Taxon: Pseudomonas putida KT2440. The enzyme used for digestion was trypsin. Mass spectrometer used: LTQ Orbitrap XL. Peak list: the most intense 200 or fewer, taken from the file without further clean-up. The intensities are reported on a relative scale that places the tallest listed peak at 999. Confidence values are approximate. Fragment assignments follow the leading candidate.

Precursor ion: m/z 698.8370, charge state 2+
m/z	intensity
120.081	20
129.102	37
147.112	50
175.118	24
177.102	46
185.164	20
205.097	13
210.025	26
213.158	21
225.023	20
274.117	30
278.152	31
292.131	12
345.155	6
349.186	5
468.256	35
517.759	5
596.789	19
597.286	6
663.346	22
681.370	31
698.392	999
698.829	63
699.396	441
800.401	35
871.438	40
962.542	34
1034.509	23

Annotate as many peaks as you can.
[(147.11, "y1 +K"), (278.15, "y2 +M"), (349.19, "y3 +A"), (663.35, "y6 +SQV"), (800.40, "y7 +H"), (871.44, "y8 +A"), (1034.51, "y9 +Y"), (517.76, "y9++"), (596.79, "y11++ +SA"), (205.10, "b2 +GF"), (292.13, "b3 +S"), (129.10, "y1-H2O"), (274.12, "b3-H2O"), (345.16, "b4-H2O"), (177.10, "a2"), (120.08, "imm(F)"), (597.29, "y11++ 13C")]

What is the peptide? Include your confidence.
GFSAYAHSQVAMK
Match confidence: firm